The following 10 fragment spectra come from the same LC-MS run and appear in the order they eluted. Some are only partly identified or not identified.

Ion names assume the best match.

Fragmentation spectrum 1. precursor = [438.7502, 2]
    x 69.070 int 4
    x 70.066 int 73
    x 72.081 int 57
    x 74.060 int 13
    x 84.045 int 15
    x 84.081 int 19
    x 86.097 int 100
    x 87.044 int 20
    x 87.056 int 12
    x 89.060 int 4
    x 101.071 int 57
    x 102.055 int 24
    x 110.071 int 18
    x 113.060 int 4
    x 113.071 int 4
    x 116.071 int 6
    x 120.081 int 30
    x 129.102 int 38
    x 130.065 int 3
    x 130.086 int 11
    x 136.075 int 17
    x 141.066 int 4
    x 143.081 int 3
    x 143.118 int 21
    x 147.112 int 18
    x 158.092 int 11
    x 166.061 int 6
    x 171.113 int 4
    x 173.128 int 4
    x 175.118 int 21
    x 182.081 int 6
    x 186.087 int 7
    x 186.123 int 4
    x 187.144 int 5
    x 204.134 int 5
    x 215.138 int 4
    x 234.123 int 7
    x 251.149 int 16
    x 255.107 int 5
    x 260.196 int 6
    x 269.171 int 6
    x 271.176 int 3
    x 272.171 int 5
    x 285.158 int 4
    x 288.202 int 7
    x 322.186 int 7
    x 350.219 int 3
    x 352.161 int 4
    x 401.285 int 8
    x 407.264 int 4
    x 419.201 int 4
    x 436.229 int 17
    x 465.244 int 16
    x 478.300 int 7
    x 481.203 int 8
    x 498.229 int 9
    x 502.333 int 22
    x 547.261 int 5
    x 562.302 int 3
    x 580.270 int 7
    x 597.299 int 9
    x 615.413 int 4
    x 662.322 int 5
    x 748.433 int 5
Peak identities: 147.112 [y1], 260.196 [y2], 407.264 [y3], 478.300 [y4], 748.433 [y7], 186.087 [b2], 129.102 [y1-H2O], 130.086 [y1-NH3], 101.071 [a1], 158.092 [a2], 72.081 [imm. V], 84.081 [imm. K-NH3], 86.097 [imm. L/I], 87.056 [imm. N], 120.081 [imm. F]
Ranking:
1. [Carbamidomethyl]-AGNVAFLK [favoured]

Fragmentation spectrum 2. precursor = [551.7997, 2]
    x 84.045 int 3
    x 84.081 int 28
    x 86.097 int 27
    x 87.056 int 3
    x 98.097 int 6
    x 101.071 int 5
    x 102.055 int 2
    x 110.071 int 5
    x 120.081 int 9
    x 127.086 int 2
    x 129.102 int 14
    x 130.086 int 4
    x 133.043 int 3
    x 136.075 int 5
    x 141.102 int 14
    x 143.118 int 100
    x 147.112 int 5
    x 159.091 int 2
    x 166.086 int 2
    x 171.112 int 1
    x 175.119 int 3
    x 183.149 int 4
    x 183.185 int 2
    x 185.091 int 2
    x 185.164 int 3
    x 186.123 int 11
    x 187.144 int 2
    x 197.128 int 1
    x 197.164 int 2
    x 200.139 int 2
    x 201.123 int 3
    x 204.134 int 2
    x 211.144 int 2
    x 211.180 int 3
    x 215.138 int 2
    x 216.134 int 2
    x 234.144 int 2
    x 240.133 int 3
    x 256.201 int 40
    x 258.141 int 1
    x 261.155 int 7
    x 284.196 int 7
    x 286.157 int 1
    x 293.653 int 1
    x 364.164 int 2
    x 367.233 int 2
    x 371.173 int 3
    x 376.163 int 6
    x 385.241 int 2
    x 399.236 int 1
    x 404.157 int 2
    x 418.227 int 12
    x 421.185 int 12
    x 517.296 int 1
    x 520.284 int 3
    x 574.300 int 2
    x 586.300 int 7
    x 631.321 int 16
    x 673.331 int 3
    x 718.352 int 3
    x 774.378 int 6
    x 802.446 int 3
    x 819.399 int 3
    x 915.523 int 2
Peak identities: 175.119 [y1], 631.321 [y5], 718.352 [y6], 819.399 [y7], 171.112 [b1], 284.196 [b2], 385.241 [b3], 367.233 [b3-H2O], 143.118 [a1], 256.201 [a2], 185.091 [internal SP], 187.144 [internal LT-CO], 197.128 [internal LT-H2O], 215.138 [internal LT], 84.045 [imm. E-H2O], 86.097 [imm. L/I], 102.055 [imm. E]
Ranking:
1. [Carbamidomethyl]-LLTSPMEVR [uncertain]

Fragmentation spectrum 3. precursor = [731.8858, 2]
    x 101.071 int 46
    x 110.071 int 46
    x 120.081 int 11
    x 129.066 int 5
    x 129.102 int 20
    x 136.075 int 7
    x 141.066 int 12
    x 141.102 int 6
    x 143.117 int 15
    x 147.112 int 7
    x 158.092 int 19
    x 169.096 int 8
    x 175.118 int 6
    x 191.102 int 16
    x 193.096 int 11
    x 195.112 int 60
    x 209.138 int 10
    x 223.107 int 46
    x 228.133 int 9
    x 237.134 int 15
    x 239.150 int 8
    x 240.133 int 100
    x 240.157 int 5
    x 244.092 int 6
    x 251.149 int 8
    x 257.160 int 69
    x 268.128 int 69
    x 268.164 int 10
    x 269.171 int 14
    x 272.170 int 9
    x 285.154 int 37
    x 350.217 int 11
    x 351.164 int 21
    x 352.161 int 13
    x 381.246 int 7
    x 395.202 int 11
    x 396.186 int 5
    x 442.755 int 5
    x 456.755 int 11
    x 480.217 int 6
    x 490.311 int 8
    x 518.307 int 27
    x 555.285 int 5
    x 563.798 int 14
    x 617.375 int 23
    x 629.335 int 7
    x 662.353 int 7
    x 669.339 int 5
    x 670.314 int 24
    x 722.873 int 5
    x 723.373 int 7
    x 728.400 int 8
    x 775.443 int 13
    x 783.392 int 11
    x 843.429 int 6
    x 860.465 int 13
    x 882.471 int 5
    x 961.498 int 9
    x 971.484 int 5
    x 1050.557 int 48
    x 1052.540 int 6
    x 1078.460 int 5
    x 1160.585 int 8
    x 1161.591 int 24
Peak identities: 191.102 [y2], 670.314 [y6], 783.392 [y7], 882.471 [y8], 1050.557 [y10], 285.154 [b2], 1161.591 [y11-NH3], 268.128 [b2-NH3], 395.202 [b3-H2O], 396.186 [b3-NH3], 662.353 [b6-H2O], 775.443 [b7-H2O], 456.755 [b8-H2O²⁺], 563.798 [b10-H2O²⁺], 158.092 [a1], 257.160 [a2], 722.873 [precursor-H2O²⁺], 723.373 [precursor-NH3²⁺], 141.102 [internal PA-CO], 169.096 [internal PA], 209.138 [internal HV-CO], 228.133 [internal VQ], 237.134 [internal HV], 244.092 [internal DQ], 251.149 [internal LH], 268.164 [internal PAV], 350.217 [internal VLH], 352.161 [internal HVD], 381.246 [internal PAVL], 480.217 [internal HVDQ], 518.307 [internal PAVLH], 617.375 [internal PAVLHV], 101.071 [imm. Q], 110.071 [imm. H]
Ranking:
1. [Carbamidomethyl]-QVQPAVLHVDQTA [favoured]

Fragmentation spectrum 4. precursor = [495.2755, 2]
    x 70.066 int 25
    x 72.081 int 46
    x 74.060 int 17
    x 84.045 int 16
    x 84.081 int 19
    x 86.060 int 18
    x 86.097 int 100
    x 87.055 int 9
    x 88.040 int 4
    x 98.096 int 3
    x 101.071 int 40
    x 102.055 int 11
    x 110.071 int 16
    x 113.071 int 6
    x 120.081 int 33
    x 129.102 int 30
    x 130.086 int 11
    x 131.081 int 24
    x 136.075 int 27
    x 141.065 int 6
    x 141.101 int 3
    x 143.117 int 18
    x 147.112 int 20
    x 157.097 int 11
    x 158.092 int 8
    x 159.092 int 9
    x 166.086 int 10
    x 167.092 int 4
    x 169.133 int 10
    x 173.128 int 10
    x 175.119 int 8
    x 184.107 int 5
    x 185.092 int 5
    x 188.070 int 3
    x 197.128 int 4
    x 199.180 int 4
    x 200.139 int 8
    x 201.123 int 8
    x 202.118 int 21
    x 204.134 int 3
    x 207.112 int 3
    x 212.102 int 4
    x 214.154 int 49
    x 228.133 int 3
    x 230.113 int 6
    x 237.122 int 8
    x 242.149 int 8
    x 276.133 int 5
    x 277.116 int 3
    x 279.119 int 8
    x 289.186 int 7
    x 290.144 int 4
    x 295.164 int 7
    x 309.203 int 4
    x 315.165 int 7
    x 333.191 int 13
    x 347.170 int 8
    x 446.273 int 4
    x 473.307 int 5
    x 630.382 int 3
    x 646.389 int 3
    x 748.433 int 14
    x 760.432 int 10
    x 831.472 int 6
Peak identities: 147.112 [y1], 333.191 [y2], 446.273 [y3], 646.389 [y5], 760.432 [y6], 831.472 [y7], 230.113 [b2], 129.102 [y1-H2O], 130.086 [y1-NH3], 212.102 [b2-H2O], 131.081 [a1], 202.118 [a2], 315.165 [internal NSL], 74.060 [imm. T], 84.081 [imm. K-NH3], 86.097 [imm. L/I], 87.055 [imm. N], 159.092 [imm. W]
Ranking:
1. [Carbamidomethyl]-TANSLLWK [favoured]

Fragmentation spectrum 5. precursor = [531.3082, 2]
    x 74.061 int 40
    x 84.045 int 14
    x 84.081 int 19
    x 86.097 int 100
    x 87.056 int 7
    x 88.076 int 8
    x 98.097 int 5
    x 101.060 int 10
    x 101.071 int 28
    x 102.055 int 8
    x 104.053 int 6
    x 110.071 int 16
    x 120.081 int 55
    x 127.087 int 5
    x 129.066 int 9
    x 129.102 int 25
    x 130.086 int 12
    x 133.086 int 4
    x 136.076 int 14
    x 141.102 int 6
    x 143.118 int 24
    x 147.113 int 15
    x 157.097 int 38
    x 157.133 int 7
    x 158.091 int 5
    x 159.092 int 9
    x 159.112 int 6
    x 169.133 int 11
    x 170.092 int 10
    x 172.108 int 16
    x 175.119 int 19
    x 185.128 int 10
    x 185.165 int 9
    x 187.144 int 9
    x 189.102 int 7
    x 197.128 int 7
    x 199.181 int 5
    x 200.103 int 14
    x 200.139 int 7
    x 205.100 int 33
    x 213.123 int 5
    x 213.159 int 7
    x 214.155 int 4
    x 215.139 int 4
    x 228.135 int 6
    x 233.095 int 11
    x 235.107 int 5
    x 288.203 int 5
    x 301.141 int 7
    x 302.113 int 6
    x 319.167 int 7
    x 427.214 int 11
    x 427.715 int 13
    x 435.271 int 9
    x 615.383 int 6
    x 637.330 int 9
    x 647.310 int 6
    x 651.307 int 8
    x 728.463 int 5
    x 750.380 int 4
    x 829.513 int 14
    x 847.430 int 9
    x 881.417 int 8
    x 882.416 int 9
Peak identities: 147.113 [y1], 615.383 [y5], 728.463 [y6], 829.513 [y7], 233.095 [b2], 129.102 [y1-H2O], 130.086 [y1-NH3], 74.061 [a1], 205.100 [a2], 84.045 [imm. Q-NH3], 84.081 [imm. K-NH3], 86.097 [imm. L/I], 101.071 [imm. Q], 104.053 [imm. M]
Ranking:
1. TMTIQQVIK [uncertain]

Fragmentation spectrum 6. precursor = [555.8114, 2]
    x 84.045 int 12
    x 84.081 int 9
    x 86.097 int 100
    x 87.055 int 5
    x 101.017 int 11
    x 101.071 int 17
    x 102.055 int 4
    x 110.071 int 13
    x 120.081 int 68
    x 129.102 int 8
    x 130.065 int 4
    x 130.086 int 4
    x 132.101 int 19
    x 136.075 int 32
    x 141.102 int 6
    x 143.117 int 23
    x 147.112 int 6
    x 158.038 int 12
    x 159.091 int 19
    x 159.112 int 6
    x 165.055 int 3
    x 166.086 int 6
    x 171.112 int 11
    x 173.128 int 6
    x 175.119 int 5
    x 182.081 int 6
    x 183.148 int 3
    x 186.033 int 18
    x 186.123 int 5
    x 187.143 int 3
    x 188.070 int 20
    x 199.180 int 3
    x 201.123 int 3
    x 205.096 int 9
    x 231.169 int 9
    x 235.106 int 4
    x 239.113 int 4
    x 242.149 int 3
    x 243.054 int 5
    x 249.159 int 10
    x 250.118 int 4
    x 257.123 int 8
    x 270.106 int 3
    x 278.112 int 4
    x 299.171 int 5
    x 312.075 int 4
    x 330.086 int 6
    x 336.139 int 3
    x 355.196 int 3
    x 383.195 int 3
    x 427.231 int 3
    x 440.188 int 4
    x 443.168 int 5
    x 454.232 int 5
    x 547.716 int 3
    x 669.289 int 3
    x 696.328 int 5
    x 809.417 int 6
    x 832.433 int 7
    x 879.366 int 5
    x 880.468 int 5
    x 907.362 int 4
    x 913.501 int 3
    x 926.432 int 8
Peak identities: 132.101 [y1], 231.169 [y2], 171.112 [b2], 299.171 [b3], 427.231 [b4], 696.328 [b7], 809.417 [b8], 143.117 [a2], 242.149 [internal GLA], 270.106 [internal PDG], 454.232 [internal PDGLA], 84.045 [imm. Q-NH3], 86.097 [imm. L/I], 101.071 [imm. Q]
Ranking:
1. AVQQPDGLAVL [probable]

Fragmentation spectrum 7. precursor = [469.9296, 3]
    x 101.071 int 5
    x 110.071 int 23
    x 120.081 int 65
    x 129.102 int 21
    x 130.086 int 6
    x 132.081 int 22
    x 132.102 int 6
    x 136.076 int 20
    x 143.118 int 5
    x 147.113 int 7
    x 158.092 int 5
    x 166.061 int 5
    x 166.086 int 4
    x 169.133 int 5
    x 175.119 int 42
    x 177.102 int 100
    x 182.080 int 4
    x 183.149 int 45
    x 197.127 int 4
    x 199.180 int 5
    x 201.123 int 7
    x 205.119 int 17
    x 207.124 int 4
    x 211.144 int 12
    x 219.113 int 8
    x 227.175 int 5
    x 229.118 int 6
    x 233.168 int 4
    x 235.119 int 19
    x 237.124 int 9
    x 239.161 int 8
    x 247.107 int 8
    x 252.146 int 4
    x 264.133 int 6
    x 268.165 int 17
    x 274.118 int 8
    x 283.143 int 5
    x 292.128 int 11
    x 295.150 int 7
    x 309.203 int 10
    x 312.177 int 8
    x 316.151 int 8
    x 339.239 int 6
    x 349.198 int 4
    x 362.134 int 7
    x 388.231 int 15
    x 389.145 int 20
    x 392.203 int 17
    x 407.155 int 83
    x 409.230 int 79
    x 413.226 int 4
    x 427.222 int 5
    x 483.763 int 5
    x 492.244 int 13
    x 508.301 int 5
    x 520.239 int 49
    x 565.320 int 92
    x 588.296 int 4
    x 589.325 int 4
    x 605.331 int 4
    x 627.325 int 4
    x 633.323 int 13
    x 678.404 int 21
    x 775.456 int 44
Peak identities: 175.119 [y1], 312.177 [y2], 409.230 [y3], 205.119 [y3²⁺], 508.301 [y4], 565.320 [y5], 678.404 [y6], 775.456 [y7], 388.231 [y7²⁺], 292.128 [b2], 407.155 [b3], 520.239 [b4], 633.323 [b5], 158.092 [y1-NH3], 295.150 [y2-NH3], 392.203 [y3-NH3], 274.118 [b2-H2O], 389.145 [b3-H2O], 177.102 [a1], 264.133 [a2], 492.244 [a4], 605.331 [a5], 169.133 [internal VP-CO], 183.149 [internal IP-CO], 197.127 [internal VP], 199.180 [internal LI-CO], 201.123 [internal DL-CO], 207.124 [internal PH-CO], 211.144 [internal IP], 227.175 [internal LI], 229.118 [internal DL], 235.119 [internal PH], 268.165 [internal PIG], 316.151 [internal SDL], 110.071 [imm. H], 120.081 [imm. F]
Ranking:
1. [Carbamidomethyl]-FSDLIPIGVPHR [favoured]

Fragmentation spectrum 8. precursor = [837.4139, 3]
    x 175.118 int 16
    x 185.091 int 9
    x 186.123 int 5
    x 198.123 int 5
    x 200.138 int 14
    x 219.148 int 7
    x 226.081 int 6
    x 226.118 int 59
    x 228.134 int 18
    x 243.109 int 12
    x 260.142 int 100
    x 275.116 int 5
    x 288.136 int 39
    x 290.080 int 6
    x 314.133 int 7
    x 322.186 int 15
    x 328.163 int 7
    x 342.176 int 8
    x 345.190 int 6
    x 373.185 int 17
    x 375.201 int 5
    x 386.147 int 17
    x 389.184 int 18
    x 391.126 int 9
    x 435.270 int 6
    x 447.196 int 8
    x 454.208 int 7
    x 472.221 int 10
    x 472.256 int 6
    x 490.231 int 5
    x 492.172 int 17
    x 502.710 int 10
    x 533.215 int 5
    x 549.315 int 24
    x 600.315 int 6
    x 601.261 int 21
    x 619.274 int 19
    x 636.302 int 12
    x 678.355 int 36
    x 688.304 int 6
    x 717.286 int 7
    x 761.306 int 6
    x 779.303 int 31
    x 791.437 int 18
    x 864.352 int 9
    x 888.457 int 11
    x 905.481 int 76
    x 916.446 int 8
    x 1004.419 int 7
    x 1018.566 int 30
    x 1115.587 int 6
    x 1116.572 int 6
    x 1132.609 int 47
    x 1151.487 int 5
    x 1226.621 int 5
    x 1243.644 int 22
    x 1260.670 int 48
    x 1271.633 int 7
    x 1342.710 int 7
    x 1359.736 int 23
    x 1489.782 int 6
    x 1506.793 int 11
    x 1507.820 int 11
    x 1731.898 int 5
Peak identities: 175.118 [y1], 322.186 [y2], 435.270 [y3], 549.315 [y4], 678.355 [y5], 791.437 [y6], 905.481 [y7], 1018.566 [y8], 1132.609 [y9], 1260.670 [y10], 1359.736 [y11], 1506.793 [y12], 1731.898 [y14], 288.136 [b2], 389.184 [b3], 490.231 [b4], 619.274 [b5], 779.303 [b6], 1004.419 [b8], 1151.487 [b9], 888.457 [y7-NH3], 1115.587 [y9-NH3], 1243.644 [y10-NH3], 1342.710 [y11-NH3], 1489.782 [y12-NH3], 472.221 [b4-H2O], 601.261 [b5-H2O], 260.142 [a2], 198.123 [internal PQ-CO], 200.138 [internal VQ-CO], 226.118 [internal PQ], 228.134 [internal VQ], 243.109 [internal QN], 290.080 [internal EC[Carbamidomethyl]], 342.176 [internal VQN], 373.185 [internal PQF], 375.201 [internal QFV], 386.147 [internal C[Carbamidomethyl]PQ], 391.126 [internal TEC[Carbamidomethyl]], 472.256 [internal PQFV], 492.172 [internal TTEC[Carbamidomethyl]], 533.215 [internal C[Carbamidomethyl]PQF], 600.315 [internal PQFVQ]
Ranking:
1. [Carbamidomethyl]-MVTTEC[Carbamidomethyl]PQFVQNINIENLFR [uncertain]
2. M[Carbamidomethyl]VTTEC[Carbamidomethyl]PQFVQNINIENLFR [outside chance]
The doubt is over which residue is modified.

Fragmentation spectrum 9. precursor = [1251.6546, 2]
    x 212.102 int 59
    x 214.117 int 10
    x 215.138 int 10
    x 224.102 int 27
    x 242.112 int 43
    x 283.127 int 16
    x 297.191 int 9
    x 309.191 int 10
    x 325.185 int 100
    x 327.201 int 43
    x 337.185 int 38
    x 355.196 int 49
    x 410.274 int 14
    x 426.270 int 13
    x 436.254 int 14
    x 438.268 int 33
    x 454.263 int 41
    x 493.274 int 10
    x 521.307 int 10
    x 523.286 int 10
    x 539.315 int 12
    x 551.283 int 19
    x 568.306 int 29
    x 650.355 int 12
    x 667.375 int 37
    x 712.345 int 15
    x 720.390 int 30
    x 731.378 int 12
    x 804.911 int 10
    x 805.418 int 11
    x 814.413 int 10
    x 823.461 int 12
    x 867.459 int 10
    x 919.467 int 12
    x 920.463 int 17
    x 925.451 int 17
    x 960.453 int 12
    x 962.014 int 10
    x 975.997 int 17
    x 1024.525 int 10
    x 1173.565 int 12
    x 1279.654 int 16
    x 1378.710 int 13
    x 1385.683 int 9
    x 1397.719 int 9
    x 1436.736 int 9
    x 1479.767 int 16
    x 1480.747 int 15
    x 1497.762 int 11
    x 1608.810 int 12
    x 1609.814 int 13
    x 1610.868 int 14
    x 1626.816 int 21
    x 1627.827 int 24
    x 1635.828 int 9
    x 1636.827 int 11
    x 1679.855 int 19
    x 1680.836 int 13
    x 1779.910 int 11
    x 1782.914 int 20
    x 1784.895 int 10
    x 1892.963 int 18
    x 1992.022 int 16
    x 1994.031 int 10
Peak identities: 283.127 [y2], 720.390 [y6], 867.459 [y7], 1679.855 [y15], 1892.963 [y17], 1992.022 [y18], 823.461 [b9], 1635.828 [b17], 1782.914 [b18], 1994.031 [b20], 493.274 [b6-H2O], 1636.827 [b17 iso1]
Ranking:
1. GVPGSIVNVSSMVAHVTFPNLITY [favoured]

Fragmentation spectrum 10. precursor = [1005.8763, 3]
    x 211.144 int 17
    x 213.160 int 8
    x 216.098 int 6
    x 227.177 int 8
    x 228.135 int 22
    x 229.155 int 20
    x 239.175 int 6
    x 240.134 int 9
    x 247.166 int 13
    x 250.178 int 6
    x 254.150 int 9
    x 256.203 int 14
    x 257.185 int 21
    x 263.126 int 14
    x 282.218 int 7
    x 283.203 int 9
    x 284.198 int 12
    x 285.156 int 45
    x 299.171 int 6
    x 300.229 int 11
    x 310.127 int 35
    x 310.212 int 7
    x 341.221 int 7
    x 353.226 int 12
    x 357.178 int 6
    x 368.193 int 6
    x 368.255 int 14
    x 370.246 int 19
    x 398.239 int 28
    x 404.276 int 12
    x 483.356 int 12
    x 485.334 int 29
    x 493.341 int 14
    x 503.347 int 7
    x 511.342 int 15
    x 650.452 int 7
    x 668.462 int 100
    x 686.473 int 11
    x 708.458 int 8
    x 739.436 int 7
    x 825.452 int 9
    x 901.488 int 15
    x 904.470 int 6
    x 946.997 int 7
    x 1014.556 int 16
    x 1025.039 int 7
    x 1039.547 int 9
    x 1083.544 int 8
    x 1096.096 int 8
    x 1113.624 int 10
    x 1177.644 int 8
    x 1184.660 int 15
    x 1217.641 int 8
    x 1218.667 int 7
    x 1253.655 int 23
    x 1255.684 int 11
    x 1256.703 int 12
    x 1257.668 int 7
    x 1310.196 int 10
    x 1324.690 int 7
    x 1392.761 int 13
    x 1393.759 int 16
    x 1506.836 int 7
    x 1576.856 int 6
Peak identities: 901.488 [y8], 1014.556 [y9], 1113.624 [y10], 1184.660 [y11], 1255.684 [y12], 1392.761 [y13], 1576.856 [y15], 1039.547 [y20²⁺], 1096.096 [y21²⁺], 1217.641 [y23²⁺], 228.135 [b2], 285.156 [b3], 398.239 [b4], 825.452 [b8], 370.246 [a4], 284.198 [internal GIL], 299.171 [internal LAN], 341.221 [internal GGIL], 357.178 [internal NEL], 1393.759 [y13 iso1]
Ranking:
1. [Carbamidomethyl]-IGGILANELSVDEAALHAAVIAINEAIDR [uncertain]

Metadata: The sample: material: lung. The protease used was trypsin. The fragments were produced by HCD.